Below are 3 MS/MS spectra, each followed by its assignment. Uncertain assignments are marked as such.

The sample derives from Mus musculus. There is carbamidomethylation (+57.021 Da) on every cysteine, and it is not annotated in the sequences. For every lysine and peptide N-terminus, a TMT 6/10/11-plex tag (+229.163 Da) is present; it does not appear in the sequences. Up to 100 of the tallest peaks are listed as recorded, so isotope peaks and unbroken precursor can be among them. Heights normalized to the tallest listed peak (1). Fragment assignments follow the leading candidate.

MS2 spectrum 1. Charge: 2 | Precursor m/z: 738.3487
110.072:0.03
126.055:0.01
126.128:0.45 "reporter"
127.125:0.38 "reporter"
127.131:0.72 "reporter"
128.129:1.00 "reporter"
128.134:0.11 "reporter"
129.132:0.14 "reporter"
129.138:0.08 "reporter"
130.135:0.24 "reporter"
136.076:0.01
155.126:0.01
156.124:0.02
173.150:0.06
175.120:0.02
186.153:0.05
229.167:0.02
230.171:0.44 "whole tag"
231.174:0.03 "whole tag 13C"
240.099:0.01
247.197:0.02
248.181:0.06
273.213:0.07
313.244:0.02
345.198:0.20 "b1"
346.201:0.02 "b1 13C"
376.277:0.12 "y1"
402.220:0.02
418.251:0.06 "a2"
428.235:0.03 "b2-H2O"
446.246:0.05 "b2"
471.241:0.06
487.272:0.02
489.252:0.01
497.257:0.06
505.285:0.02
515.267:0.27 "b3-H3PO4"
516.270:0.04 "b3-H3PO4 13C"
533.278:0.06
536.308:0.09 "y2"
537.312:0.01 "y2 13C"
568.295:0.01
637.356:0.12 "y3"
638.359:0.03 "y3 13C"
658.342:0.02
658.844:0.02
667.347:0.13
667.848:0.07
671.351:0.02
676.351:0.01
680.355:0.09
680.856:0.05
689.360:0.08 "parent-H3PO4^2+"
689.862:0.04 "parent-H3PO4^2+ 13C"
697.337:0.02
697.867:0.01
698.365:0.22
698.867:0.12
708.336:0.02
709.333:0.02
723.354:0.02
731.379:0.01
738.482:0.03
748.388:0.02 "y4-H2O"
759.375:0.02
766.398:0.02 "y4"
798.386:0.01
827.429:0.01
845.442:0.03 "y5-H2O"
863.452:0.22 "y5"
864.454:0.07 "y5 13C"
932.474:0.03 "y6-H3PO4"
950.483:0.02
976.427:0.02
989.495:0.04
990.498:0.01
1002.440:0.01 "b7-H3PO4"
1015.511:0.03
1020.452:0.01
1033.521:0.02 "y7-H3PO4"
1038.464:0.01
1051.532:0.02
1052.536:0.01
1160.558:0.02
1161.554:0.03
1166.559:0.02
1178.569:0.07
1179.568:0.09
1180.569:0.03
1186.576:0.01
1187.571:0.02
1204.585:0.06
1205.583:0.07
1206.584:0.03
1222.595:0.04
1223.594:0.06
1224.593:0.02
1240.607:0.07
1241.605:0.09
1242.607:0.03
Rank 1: DTS(ph)PETCK (confidence 0.98)
Molecular formula: C52[13C]8H101N12[15N]2O24PS
Protein's organism: Mus musculus

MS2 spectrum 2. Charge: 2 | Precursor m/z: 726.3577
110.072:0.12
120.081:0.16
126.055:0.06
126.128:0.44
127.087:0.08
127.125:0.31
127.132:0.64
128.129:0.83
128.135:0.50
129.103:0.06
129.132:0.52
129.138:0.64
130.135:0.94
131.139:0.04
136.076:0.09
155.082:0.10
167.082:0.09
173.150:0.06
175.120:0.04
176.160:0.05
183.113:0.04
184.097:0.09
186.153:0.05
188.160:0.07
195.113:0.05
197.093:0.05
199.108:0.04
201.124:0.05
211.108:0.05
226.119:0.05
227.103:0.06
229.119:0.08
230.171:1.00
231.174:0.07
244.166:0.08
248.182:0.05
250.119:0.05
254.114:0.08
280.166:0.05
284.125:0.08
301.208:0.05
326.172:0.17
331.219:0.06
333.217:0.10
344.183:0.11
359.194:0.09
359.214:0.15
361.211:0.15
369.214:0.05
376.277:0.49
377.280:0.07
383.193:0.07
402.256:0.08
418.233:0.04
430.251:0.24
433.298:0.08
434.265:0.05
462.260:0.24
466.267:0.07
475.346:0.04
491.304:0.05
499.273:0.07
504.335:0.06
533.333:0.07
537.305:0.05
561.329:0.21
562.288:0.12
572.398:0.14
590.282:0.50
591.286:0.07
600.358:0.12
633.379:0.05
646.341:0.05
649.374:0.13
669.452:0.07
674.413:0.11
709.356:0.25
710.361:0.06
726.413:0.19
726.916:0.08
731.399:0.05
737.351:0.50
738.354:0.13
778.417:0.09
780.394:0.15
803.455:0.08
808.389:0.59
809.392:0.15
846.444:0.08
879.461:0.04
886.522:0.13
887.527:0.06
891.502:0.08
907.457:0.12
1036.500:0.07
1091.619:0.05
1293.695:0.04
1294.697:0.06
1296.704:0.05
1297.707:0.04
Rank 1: no reliable match

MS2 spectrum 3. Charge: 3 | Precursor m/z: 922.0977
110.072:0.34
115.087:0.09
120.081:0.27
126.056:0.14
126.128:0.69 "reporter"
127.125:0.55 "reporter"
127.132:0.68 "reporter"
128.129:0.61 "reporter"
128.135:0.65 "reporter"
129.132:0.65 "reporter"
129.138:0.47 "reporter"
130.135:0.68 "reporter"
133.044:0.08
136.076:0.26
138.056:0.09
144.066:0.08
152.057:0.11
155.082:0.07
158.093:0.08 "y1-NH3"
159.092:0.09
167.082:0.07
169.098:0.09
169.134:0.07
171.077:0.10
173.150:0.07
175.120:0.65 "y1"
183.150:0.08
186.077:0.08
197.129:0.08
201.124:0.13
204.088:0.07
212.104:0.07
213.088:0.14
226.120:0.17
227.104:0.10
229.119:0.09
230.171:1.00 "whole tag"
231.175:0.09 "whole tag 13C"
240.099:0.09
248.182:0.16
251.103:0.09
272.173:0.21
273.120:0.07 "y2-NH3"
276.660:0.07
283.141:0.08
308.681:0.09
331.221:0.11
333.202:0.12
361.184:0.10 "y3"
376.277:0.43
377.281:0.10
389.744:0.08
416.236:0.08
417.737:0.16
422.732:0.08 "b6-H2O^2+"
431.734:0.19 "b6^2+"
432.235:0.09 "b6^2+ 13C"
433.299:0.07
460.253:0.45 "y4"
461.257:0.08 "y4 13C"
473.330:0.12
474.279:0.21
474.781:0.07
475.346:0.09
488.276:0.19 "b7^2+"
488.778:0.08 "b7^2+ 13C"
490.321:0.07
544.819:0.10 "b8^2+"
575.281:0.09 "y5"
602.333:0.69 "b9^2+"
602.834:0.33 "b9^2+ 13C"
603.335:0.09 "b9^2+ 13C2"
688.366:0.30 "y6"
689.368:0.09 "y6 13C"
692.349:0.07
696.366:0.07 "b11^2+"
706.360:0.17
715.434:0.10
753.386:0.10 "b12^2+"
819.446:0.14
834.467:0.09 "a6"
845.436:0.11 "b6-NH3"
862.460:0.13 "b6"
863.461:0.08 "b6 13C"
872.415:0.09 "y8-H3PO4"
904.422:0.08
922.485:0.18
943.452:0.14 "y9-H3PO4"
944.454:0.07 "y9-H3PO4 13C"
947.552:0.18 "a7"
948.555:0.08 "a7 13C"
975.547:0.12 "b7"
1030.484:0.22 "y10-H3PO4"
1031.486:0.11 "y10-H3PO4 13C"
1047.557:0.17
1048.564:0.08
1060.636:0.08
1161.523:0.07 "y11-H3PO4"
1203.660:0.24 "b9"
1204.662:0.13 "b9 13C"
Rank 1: RSQSSSLLDMGNMSAS(ph)DLDVADR (confidence 0.85)
Molecular formula: C104[13C]4H184N32[15N]O45PS2
Protein's organism: Mus musculus